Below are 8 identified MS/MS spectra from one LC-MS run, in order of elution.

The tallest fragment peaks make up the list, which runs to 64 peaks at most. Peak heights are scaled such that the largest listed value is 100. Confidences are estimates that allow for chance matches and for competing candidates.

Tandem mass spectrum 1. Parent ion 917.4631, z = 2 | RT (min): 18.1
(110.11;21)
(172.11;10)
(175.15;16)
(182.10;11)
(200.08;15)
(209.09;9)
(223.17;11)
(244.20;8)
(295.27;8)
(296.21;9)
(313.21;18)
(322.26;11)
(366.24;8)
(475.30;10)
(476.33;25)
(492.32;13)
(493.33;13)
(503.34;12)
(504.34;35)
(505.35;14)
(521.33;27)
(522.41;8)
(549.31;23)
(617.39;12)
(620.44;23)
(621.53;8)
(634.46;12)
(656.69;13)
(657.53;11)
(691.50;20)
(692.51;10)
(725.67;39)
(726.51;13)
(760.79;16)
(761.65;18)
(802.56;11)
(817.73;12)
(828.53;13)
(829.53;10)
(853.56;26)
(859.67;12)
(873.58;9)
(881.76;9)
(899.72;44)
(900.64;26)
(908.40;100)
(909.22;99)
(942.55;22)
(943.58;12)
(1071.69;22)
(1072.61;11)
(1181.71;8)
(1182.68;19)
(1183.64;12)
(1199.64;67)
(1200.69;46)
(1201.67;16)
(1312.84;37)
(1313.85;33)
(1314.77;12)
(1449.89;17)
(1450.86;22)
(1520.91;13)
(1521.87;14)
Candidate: QAIAHIQENHAAGPGYR isolated at M+1
Confidence in the match: 99%
Matched intensity: 67%
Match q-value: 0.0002
Matched peaks: 908.40 parent-18^2; 1199.64 y_11; 1200.69 y_11 iso1; 725.67 y_13^2; 1312.84 y_12; 504.34 b_5-17; 1313.85 y_12 iso1; 521.33 b_5; 549.31 y_5; 620.44 y_6; 942.55 y_9; 1071.69 y_10; 110.11 imm. H; 691.50 y_7; 1182.68 y_11-17; 313.21 b_3; 1449.89 y_13; 175.15 y_1; 200.08 b_2; 1521.87 y_14 iso1; 505.35 b_5-17 iso1; 828.53 y_8; 493.33 a_5; 492.32 y_4; 1520.91 y_14; 634.46 b_6; 1183.64 y_11-17 iso1; 817.73 y_15^2; 943.58 y_9 iso1; 503.34 b_5-18; 617.39 b_6-17; 1072.61 y_10 iso1; 182.10 b_2-18; 475.30 y_4-17; 692.51 y_7 iso1; 172.11 a_2; 296.21 b_3-17; 873.58 b_8-18; 366.24 b_4-18; 522.41 b_5 iso1; 1181.71 y_11-18; 621.53 y_6 iso1; 295.27 b_3-18

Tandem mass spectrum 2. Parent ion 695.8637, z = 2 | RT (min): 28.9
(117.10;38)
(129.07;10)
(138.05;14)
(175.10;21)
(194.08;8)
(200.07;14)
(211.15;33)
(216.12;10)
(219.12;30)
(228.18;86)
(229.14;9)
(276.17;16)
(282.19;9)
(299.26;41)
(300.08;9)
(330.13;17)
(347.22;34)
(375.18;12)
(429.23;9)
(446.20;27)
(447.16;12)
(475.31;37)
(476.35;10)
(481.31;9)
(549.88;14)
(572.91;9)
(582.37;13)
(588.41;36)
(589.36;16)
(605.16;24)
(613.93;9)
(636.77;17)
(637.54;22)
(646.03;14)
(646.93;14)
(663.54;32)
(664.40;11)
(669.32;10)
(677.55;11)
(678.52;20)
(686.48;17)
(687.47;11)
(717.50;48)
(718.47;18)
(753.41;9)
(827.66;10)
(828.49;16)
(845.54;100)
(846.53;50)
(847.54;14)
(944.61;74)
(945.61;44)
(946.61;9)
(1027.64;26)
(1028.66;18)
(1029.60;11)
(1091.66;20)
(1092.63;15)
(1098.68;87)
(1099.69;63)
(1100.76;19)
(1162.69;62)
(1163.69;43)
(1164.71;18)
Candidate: VQAM(+15.99)VQELQATR isolated at M+1
Confidence in the match: 99%
Matched intensity: 57%
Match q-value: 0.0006
Matched peaks: 845.54 y_7; 228.18 b_2; 944.61 y_8; 1162.69 y_10; 846.53 y_7 iso1; 717.50 y_6; 945.61 y_8 iso1; 1163.69 y_10 iso1; 299.26 b_3; 475.31 y_4; 588.41 y_5; 347.22 y_3; 211.15 b_2-17; 446.20 b_4; 175.10 y_1; 1091.66 y_9; 718.47 y_6 iso1; 686.48 parent-18^2; 828.49 y_7-17; 276.17 y_2; 589.36 y_5 iso1; 1092.63 y_9 iso1; 646.03 y_11^2; 476.35 y_4 iso1; 429.23 b_4-17; 282.19 b_3-17

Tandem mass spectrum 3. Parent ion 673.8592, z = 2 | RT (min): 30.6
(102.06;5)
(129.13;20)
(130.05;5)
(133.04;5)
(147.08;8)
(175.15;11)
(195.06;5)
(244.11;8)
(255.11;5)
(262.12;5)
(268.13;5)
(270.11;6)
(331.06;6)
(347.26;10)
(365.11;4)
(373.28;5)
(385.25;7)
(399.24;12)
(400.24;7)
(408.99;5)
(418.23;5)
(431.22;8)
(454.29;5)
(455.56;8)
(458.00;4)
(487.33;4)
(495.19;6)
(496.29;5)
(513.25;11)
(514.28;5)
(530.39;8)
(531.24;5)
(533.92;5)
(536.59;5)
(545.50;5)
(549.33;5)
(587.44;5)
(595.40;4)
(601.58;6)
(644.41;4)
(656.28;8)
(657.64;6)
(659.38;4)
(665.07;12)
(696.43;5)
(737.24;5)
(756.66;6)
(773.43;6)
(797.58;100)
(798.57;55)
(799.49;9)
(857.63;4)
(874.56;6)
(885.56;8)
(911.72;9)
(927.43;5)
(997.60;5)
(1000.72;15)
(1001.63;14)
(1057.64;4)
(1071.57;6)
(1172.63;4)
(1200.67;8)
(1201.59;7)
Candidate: SSSSSLPVAVQQR isolated at M+1
Confidence in the match: 99%
Matched intensity: 43%
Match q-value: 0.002
Matched peaks: 797.58 y_7; 798.57 y_7 iso1; 399.24 y_7^2; 513.25 y_4-17; 175.15 b_2 or y_1; 147.08 a_2; 244.11 b_3-18; 530.39 y_4; 431.22 y_3; 418.23 b_5-18; 549.33 b_6; 997.60 y_9; 262.12 b_3

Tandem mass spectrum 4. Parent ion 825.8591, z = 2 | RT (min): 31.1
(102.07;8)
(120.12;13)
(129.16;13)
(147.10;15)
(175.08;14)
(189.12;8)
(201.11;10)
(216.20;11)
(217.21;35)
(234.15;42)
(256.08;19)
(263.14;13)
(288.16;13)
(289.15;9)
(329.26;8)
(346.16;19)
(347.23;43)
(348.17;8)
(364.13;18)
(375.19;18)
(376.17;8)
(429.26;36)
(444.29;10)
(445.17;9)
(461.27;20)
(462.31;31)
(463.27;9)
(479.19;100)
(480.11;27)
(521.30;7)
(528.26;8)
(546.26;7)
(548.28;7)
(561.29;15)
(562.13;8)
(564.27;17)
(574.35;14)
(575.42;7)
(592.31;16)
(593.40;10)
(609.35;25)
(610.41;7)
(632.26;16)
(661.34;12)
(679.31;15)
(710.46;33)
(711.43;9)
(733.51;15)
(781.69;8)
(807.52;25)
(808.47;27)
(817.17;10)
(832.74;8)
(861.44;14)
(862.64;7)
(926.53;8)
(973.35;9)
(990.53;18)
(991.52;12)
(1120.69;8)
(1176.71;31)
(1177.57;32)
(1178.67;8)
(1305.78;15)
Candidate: GSEAEGEEQTAWAER isolated at M+1
Confidence in the match: 90%
Matched intensity: 19%
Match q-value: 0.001
Matched peaks: 1176.71 y_10; 256.08 b_3-18; 990.53 y_8; 375.19 y_3; 632.26 y_5; 561.29 y_4; 1305.78 y_11; 733.51 y_6; 861.44 y_7; 175.08 y_1; 991.52 y_8 iso1; 562.13 y_4 iso1; 862.64 y_7 iso1

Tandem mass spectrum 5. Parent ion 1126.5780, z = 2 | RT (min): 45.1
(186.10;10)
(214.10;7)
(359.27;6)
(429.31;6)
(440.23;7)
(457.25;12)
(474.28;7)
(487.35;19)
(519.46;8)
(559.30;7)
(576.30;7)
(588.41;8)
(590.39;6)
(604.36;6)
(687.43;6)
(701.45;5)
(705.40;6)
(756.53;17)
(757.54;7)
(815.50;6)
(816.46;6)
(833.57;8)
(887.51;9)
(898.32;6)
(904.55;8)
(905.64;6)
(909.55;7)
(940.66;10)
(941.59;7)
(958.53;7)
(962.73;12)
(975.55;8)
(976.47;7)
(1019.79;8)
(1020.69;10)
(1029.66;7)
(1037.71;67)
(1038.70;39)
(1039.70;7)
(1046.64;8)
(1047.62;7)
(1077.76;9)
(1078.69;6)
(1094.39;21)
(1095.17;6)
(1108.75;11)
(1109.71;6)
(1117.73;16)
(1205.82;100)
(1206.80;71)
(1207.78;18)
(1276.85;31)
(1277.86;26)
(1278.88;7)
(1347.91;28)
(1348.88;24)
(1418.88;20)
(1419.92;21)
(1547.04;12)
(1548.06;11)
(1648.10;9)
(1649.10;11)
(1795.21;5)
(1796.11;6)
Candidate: NVDGAFTQAAAPAPPSPATPSRK isolated at M+1
Confidence in the match: 99%
Matched intensity: 82%
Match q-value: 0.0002
Matched peaks: 1205.82 y_12; 1206.80 y_12 iso1; 1037.71 y_10; 1038.70 y_10 iso1; 1276.85 y_13; 1347.91 y_14; 1277.86 y_13 iso1; 1348.88 y_14 iso1; 1419.92 y_15 iso1; 1418.88 y_15; 487.35 y_4; 756.53 y_7; 457.25 b_5; 1547.04 y_16; 1108.75 y_11; 1548.06 y_16 iso1; 1649.10 y_17 iso1; 186.10 a_2; 1020.69 y_10-17; 940.66 y_9; 1648.10 y_17; 887.51 b_9-17; 904.55 b_9; 1019.79 y_21^2; 1046.64 b_11; 975.55 b_10; 833.57 b_8; 588.41 y_5; 576.30 a_6; 958.53 b_10-17; 214.10 b_2; 941.59 y_9 iso1; 757.54 y_7 iso1; 1029.66 b_11-17; 440.23 b_5-17; 905.64 b_9 iso1; 816.46 b_8-17; 604.36 b_6; 898.32 y_18^2; 1109.71 y_11 iso1; 687.43 b_7-18; 815.50 b_8-18; 429.31 a_5; 705.40 b_7; 1796.11 y_18 iso1; 1795.21 y_18

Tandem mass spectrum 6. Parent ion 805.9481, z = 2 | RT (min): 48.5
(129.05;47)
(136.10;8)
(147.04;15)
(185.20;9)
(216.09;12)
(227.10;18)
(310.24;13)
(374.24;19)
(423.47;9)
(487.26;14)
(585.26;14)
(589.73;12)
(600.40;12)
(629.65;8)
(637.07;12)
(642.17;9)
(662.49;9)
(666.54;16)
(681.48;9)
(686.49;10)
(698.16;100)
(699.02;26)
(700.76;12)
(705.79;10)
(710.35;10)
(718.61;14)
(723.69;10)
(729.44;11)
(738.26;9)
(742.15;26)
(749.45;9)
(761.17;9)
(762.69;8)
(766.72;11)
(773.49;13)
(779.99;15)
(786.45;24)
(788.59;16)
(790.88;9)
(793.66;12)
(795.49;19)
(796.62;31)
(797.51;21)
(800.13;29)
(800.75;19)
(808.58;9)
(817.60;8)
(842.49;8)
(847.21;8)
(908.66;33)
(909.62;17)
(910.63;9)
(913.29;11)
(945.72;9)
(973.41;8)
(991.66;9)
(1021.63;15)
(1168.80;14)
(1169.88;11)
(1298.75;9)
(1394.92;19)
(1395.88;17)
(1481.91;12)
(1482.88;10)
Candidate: KSPEFIIEKDLYK isolated at M+1
Confidence in the match: 99%
Matched intensity: 35%
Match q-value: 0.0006
Matched peaks: 698.16 y_11^2; 908.66 y_7; 796.62 parent-18^2; 795.49 y_6; 1394.92 y_11; 909.62 y_7 iso1; 1395.88 y_11 iso1; 666.54 y_5; 1021.63 y_8; 1168.80 y_9; 310.24 y_2; 1481.91 y_12; 1169.88 y_9 iso1; 1482.88 y_12 iso1; 423.47 y_3; 136.10 imm. Y

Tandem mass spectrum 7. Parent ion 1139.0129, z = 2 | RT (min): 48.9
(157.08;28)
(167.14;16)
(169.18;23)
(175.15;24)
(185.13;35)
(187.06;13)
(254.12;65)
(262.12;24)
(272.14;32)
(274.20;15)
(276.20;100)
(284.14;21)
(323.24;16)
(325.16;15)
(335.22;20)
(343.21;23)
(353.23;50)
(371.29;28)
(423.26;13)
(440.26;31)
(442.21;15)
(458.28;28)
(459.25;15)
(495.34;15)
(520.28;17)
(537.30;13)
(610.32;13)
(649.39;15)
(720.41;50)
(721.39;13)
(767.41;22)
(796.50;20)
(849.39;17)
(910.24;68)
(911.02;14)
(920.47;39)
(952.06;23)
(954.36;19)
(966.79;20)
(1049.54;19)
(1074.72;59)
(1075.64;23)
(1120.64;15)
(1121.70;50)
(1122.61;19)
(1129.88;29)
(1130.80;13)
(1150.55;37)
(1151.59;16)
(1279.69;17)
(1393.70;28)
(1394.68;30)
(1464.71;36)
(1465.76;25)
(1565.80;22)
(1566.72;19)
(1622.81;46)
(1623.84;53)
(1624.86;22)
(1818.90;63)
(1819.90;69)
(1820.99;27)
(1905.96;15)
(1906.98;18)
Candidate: SPSVSPVGTANETEAEAEEDTR isolated at M+1
Confidence in the match: 99%
Matched intensity: 69%
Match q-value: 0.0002
Matched peaks: 276.20 y_2; 1819.90 y_17 iso1; 910.24 y_17^2; 254.12 b_3-18; 1818.90 y_17; 1623.84 y_15 iso1; 720.41 y_6; 353.23 b_4-18; 1622.81 y_15; 920.47 y_8; 1150.55 y_10; 1464.71 y_13; 185.13 b_2; 272.14 b_3; 440.26 b_5-18; 1394.68 y_12 iso1; 1129.88 parent-18^2; 1393.70 y_12; 371.29 b_4; 157.08 a_2; 458.28 b_5; 1465.76 y_13 iso1; 175.15 y_1; 343.21 a_4; 1565.80 y_14; 1049.54 y_9; 1566.72 y_14 iso1; 1906.98 y_18 iso1; 520.28 y_4; 849.39 y_7; 1279.69 y_11; 167.14 b_2-18; 1151.59 y_10 iso1; 649.39 y_5; 1905.96 y_18; 537.30 b_6-18; 721.39 y_6 iso1

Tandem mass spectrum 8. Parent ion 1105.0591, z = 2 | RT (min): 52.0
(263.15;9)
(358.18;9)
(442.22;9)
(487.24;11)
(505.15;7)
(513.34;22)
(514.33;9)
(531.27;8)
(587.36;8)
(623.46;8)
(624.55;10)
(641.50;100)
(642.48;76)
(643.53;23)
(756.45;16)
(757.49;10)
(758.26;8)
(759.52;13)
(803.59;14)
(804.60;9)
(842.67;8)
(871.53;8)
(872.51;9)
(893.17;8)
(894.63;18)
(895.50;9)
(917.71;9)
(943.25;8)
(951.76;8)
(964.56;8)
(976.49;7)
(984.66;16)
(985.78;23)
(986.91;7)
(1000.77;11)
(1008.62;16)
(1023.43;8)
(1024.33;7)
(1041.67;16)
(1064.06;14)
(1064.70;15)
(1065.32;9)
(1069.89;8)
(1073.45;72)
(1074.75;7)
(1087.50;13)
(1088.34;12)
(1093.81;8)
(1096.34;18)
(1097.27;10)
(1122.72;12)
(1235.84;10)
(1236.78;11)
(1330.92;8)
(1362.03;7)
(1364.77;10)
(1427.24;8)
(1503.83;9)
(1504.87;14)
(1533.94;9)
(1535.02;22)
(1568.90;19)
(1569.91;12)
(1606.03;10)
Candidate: ELDM(+15.99)VAGLQNHIDDPQLRK isolated at M+1
Confidence in the match: 90%
Other candidates: ELDM(+15.99)VAGLQN(+0.98)HIDDPQLRK (5%)
A deamidated peptide is hard to tell from a heavier isotope of the unmodified one.
Matched intensity: 23%
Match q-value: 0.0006
Matched peaks (top candidate): 641.50 y_5; 756.45 y_6; 984.66 y_8; 1087.50 b_10; 487.24 b_4-18; 757.49 y_6 iso1; 1235.84 y_10; 358.18 b_3; 1533.94 y_13; 871.53 y_7; 623.46 y_5-18; 505.15 b_4

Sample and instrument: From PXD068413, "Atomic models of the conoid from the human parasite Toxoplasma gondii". Source organism: Toxoplasma gondii. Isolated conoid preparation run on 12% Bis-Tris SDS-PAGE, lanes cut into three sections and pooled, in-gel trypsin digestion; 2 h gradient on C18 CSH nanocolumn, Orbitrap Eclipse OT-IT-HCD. The peptides come from proteins digested with trypsin. Spectra from Orbitrap Eclipse. Low-resolution MS/MS; allow 0.5 m/z on fragment masses.